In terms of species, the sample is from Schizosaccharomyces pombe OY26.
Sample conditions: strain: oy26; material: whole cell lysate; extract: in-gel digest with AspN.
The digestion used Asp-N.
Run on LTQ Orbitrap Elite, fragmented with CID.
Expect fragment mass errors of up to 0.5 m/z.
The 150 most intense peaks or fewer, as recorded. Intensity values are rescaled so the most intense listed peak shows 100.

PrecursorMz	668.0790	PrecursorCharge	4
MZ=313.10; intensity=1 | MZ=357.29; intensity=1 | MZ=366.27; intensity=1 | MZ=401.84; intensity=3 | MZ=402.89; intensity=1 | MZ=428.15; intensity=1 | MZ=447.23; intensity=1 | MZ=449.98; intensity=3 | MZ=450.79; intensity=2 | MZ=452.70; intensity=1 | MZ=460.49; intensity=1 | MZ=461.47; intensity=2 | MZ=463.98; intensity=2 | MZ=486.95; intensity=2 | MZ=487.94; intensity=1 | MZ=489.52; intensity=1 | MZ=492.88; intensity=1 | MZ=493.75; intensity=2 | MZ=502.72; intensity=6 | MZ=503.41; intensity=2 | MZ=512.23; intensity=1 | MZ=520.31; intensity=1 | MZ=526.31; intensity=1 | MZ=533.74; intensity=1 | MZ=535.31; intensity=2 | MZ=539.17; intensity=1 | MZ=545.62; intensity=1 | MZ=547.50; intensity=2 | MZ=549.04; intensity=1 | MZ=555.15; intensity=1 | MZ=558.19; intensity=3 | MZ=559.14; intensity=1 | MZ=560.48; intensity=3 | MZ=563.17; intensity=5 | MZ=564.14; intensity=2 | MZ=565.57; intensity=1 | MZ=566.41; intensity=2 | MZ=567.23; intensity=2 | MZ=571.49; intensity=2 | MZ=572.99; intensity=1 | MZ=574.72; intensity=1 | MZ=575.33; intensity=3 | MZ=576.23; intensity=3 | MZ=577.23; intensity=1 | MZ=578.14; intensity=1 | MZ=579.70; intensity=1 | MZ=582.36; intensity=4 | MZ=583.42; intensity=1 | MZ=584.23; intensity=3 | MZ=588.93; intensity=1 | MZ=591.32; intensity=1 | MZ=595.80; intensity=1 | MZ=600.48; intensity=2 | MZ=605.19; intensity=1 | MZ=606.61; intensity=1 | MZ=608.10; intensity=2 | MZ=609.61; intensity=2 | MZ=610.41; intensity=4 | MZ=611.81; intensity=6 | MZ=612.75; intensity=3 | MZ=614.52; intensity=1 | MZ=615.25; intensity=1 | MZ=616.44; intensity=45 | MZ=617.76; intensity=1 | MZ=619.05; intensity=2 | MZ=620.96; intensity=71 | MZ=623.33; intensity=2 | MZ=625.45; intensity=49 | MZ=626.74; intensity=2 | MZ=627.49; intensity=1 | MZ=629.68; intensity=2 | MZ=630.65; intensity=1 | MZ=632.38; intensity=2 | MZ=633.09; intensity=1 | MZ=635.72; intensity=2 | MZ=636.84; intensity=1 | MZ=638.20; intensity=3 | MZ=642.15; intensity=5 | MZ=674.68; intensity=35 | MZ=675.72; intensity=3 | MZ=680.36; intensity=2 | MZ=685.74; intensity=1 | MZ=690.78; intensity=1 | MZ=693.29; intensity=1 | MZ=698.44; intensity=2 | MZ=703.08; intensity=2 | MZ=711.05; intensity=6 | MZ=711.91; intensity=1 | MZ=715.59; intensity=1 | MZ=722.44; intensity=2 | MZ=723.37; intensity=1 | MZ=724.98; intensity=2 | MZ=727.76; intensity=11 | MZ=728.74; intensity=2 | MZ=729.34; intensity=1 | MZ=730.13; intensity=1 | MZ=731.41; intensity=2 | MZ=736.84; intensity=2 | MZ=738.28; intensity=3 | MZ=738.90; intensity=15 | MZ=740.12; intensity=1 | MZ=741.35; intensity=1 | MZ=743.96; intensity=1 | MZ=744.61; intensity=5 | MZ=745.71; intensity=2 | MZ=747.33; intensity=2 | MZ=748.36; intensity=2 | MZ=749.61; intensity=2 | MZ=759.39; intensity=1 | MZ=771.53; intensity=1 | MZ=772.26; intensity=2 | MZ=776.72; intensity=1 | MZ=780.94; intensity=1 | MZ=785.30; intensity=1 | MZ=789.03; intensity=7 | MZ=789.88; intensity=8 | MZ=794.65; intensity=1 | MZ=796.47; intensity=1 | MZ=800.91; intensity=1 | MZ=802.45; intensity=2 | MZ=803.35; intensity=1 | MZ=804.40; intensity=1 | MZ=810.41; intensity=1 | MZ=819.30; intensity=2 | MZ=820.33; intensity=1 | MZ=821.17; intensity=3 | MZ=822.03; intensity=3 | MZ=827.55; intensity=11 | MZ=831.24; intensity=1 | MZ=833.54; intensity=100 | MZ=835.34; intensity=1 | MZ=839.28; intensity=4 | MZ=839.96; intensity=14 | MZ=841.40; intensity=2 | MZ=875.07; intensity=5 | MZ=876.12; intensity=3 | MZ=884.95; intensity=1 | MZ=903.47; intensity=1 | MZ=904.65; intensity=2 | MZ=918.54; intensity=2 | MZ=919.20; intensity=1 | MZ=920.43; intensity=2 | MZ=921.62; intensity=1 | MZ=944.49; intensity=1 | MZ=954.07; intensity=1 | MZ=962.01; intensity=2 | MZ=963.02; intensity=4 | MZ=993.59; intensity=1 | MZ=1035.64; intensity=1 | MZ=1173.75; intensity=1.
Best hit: TAPSATAFSSATTQPTTEGNASMRKR (99%)
Precursor mass error: -0.2 ppm; Matched intensity: 27%; Cleavages seen: 6 of 25; Protein: Probable acyl-CoA desaturase (SPCC1281.06c, O94523); Protein positions: 2-27; Taxon: Schizosaccharomyces pombe; Specificity: one end was not made by the enzyme; Order not shown by the fragments: T1-A2, P3-S10, A11-T12, P15-T16, T17-R26
Annotated peaks: y10++ = 575.33, b7-H2O = 582.36, b7-H2O M+1 = 583.42, y12++ = 674.68, y13++ = 738.28, y14++ = 789.03, y24-NH3+++ or y24-H2O+++ = 827.55, y24+++ = 833.54, y16++ = 875.07